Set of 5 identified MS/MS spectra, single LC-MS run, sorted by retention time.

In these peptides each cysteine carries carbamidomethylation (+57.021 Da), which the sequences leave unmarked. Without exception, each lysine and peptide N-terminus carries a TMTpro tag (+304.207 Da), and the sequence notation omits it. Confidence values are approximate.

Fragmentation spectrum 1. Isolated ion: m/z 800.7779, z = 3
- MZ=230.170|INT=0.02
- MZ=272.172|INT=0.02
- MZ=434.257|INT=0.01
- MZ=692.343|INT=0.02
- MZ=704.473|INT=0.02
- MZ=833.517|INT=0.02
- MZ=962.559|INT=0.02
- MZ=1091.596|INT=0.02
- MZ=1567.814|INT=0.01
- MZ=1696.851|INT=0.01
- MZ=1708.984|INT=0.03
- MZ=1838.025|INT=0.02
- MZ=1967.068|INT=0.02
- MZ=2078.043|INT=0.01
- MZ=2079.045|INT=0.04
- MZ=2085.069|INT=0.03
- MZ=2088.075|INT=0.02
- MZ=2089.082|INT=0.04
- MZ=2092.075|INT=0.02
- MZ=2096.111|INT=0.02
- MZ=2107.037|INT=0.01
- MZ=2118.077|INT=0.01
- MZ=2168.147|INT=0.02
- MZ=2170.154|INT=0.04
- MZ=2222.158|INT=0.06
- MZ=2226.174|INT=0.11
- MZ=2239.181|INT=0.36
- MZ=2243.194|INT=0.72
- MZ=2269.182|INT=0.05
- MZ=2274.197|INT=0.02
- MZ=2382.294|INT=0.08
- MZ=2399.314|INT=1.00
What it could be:
1) EEEGQKEEEKPR	90%
Chemical formula: C84[13C]21H173N21[15N]6O35
Error: +0.2 ppm
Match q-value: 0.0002
Peak identities: {"272.172": "y2", "434.257": "b1", "692.343": "b3", "704.473": "y3", "833.517": "y4", "962.559": "y5", "1091.596": "y6", "1567.814": "b8", "1696.851": "b9", "1708.984": "y9", "1838.025": "y10", "1967.068": "y11"}

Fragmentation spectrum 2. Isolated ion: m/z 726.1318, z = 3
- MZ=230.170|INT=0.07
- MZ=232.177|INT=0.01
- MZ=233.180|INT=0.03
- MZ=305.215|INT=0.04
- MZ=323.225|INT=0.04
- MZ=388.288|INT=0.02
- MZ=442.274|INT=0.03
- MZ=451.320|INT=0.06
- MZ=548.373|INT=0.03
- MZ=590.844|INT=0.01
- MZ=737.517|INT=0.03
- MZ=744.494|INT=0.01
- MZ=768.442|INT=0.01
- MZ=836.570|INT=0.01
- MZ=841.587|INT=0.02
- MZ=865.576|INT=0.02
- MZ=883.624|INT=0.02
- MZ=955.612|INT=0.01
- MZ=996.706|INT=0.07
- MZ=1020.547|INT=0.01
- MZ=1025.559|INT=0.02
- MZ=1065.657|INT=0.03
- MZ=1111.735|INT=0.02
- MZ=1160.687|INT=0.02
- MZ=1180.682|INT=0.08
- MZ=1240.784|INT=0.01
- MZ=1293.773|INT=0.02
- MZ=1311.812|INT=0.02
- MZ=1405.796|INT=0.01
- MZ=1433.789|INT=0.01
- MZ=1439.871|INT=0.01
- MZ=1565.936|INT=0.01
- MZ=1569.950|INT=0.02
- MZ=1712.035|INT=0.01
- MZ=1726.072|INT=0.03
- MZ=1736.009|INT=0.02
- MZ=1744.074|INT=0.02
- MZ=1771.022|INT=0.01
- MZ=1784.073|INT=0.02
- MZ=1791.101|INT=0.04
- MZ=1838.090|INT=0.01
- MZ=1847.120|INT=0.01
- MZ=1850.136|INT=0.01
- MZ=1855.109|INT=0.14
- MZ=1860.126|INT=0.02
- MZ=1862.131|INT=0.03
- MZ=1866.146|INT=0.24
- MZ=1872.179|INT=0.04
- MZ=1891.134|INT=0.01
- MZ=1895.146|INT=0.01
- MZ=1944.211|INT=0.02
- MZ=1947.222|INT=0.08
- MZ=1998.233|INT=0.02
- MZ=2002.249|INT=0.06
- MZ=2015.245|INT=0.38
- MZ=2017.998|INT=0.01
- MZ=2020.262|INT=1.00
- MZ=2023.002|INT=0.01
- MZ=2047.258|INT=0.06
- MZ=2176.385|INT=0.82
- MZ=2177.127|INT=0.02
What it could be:
1) KQAEDIKK	90%
Chemical formula: C73[13C]28H174N16[15N]8O26
Error: +0.1 ppm
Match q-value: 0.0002
Peak identities: {"305.215": "tag ion", "451.320": "y1", "590.844": "b5++", "737.517": "b1", "865.576": "b2", "883.624": "y2", "996.706": "y3", "1065.657": "b4", "1111.735": "y4", "1180.682": "b5", "1240.784": "y5", "1293.773": "b6", "1311.812": "y6", "1439.871": "y7", "1726.072": "b7", "2176.385": "parent"}

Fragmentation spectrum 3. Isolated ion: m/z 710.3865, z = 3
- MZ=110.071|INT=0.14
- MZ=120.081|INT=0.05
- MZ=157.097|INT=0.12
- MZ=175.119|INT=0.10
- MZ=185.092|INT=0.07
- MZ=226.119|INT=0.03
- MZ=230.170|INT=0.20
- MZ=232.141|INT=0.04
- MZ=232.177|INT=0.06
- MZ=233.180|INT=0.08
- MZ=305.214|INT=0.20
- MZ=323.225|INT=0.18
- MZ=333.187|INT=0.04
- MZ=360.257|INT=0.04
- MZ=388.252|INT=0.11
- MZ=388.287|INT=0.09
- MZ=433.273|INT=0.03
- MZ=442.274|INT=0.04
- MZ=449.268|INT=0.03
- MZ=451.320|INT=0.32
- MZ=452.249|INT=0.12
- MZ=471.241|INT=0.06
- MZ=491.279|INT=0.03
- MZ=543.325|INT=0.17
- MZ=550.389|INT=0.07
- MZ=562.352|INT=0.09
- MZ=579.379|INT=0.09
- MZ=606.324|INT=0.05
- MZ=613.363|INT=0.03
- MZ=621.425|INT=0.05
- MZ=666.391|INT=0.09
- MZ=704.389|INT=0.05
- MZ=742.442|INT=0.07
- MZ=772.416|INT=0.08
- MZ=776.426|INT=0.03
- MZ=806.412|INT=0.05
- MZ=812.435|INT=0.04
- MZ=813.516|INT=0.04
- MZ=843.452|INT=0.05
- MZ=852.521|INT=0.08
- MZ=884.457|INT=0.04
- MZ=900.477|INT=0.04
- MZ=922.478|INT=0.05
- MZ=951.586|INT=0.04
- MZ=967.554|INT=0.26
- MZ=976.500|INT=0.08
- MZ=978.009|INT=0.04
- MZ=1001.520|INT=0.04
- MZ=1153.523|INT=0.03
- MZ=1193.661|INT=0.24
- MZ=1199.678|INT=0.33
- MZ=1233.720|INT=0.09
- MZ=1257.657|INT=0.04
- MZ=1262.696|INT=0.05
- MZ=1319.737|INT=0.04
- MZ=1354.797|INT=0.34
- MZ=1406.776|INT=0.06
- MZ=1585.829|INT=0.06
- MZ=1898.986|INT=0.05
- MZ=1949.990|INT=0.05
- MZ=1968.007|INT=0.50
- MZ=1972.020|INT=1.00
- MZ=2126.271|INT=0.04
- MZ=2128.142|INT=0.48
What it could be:
1) GSLCSGCQKPITGR	90%
Chemical formula: C76[13C]14H155N23[15N]4O27S2
Error: -0.1 ppm
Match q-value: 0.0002
Peak identities: {"175.119": "y1", "232.141": "y2", "305.214": "tag ion", "333.187": "y3", "449.268": "b2", "543.325": "y5", "562.352": "b3", "704.389": "y10++", "884.457": "y13++"}

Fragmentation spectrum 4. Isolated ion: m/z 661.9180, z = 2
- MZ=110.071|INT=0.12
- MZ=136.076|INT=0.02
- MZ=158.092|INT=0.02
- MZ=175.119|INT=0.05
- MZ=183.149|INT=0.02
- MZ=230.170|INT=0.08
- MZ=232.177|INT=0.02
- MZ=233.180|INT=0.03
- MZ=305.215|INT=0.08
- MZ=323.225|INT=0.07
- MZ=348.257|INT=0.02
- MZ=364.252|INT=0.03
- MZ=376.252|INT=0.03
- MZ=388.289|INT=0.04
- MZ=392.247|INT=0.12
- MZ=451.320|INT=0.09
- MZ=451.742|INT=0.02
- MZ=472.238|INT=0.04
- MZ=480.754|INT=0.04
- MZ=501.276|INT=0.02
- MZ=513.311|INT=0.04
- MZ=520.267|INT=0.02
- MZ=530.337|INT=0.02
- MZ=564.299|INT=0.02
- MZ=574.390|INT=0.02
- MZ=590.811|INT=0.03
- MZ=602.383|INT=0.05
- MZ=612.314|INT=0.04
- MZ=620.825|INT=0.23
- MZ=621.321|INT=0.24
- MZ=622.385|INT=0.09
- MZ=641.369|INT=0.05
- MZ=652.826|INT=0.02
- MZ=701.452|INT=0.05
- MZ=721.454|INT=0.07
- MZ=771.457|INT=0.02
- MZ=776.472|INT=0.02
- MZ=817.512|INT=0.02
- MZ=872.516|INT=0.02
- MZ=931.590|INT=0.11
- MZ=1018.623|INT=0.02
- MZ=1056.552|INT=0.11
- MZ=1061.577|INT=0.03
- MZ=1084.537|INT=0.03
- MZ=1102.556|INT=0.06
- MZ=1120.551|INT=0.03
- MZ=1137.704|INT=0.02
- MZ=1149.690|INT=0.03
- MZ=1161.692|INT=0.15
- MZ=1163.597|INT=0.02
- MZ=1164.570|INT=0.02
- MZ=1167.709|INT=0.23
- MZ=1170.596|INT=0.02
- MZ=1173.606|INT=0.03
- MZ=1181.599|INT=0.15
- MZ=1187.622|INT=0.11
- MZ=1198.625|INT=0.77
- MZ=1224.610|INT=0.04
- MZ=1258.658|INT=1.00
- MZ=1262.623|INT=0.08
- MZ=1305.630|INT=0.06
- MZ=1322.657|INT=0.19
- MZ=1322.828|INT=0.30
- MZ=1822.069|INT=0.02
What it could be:
1) SPIVGNK	90%
Chemical formula: C47[13C]14H105N11[15N]4O16
Error: -0.0 ppm
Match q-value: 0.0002
Peak identities: {"305.215": "tag ion", "364.252": "a1", "392.247": "b1", "451.320": "y1", "574.390": "a3", "602.383": "b3", "622.385": "y3", "701.452": "b4", "721.454": "y4", "817.512": "y5-NH3", "872.516": "b6", "931.590": "y6", "1322.828": "parent"}

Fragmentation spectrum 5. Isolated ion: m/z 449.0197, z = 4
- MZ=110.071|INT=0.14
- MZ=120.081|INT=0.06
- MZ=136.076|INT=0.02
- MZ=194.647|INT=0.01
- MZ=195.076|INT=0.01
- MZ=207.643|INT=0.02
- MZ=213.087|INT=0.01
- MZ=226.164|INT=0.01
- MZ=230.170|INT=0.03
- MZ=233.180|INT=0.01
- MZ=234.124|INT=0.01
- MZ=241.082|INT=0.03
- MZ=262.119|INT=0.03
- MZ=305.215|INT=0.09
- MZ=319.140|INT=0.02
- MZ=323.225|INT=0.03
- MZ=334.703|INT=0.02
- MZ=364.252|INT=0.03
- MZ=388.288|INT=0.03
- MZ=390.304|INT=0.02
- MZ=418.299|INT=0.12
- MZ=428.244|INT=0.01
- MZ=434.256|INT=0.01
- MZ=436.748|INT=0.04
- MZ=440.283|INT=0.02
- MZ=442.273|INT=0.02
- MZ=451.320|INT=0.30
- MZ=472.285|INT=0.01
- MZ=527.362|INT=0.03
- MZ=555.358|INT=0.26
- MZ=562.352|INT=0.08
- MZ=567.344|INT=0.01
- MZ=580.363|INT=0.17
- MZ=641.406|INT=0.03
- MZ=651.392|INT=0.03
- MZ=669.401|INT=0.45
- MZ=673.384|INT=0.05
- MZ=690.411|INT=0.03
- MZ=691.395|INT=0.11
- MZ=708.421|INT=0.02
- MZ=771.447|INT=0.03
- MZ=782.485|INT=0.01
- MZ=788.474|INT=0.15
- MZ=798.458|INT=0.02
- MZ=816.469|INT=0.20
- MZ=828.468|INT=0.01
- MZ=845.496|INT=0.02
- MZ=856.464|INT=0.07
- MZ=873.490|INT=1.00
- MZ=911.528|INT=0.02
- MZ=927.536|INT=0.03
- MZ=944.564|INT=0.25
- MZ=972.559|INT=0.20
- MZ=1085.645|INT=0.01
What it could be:
1) IHNFGVIQEK	99%
Chemical formula: C70[13C]14H135N17[15N]4O21
Error: +0.2 ppm
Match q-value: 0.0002
Peak identities: {"110.071": "Imm-H", "120.081": "Imm-F", "226.164": "y1++", "234.124": "int. NF-CO", "262.119": "int. NF", "305.215": "tag ion", "319.140": "int. NFG", "390.304": "a1", "418.299": "b1", "428.244": "b5-H2O++", "451.320": "y1", "527.362": "a2", "555.358": "b2", "562.352": "y2-H2O", "580.363": "y2", "641.406": "a3", "651.392": "b3-H2O", "669.401": "b3", "690.411": "y3-H2O", "691.395": "y3-NH3", "708.421": "y3", "788.474": "a4", "798.458": "b4-H2O", "816.469": "b4", "845.496": "a5", "856.464": "b5-NH3", "873.490": "b5", "944.564": "a6", "972.559": "b6", "1085.645": "b7"}

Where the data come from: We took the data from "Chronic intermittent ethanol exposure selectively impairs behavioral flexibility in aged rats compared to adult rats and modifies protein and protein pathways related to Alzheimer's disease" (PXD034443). The specimen is from Rattus norvegicus. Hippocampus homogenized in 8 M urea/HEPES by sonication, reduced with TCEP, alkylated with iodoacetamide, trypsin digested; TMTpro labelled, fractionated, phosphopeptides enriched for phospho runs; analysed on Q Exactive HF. Sample details: material: hippocampus; time: young adult (8 weeks old at start); tmt mix: ethanol gavage and water gavage rats; fraction: 12. The digesting enzyme was trypsin. The instrument used was Q Exactive HF.